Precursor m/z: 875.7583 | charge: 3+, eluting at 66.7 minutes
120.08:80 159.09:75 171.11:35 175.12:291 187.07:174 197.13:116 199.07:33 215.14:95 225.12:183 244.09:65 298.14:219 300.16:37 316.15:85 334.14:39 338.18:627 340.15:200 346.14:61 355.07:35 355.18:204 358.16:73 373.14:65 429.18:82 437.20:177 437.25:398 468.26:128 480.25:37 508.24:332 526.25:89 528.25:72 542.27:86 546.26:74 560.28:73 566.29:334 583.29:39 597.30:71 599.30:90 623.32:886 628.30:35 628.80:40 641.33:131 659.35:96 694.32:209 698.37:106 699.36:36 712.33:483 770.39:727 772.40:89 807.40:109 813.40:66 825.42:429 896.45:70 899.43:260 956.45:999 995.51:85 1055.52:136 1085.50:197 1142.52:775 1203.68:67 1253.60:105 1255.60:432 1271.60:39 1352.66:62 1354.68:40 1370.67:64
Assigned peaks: 175.12 [y1], 338.18 [y2], 437.25 [y3], 566.29 [y4], 623.32 [y5], 770.39 [y6], 899.43 [y7], 1085.50 [y9], 1142.52 [y10], 1255.60 [y11], 628.30 [y11^2], 1354.68 [y12], 358.16 [b3], 526.25 [b5], 712.33 [b6], 825.42 [b7], 956.45 [b8], 1055.52 [b9], 1271.60 [b11], 1370.67 [b12], 225.12 [b2-H2O], 340.15 [b3-H2O], 437.20 [b4-H2O], 508.24 [b5-H2O], 694.32 [b6-H2O], 807.40 [b7-H2O], 1253.60 [b11-H2O], 1352.66 [b12-H2O], 215.14 [a2], 171.11 [internal IG], 187.07 [internal GE], 244.09 [internal GEG], 298.14 [internal VDT-H2O], 300.16 [internal IGE], 316.15 [internal VDT], 334.14 [internal GEF], 346.14 [internal MVD], 355.18 [internal PAW], 373.14 [internal GEGE], 468.26 [internal PAWL], 599.30 [internal PAWLM], 698.37 [internal PAWLMV], 120.08 [imm(F)], 159.09 [imm(W)], 628.80 [y11^2 isotope]
Suggested sequence: ELDPAWLMVDTVIGEGEFGEVYR - 0.99
Mods: none
Elemental formula: C119H177N27O38S
Precursor mass error: +2.4 ppm
Share of listed intensity explained: 88%
Backbone bonds with an ion: 17 of 22
Protein match: Ephrin type-A receptor 1 (EPHA1, P21709)
Location: 618-640
Organism: Homo sapiens
Measured neutral mass: 2624.253 Da
Order taken from the database: E1-D3, P4-A5, D10-T11, E15-G16

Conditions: Sample: Homo sapiens. Digestion protease: trypsin. How were the ions fragmented? By HCD.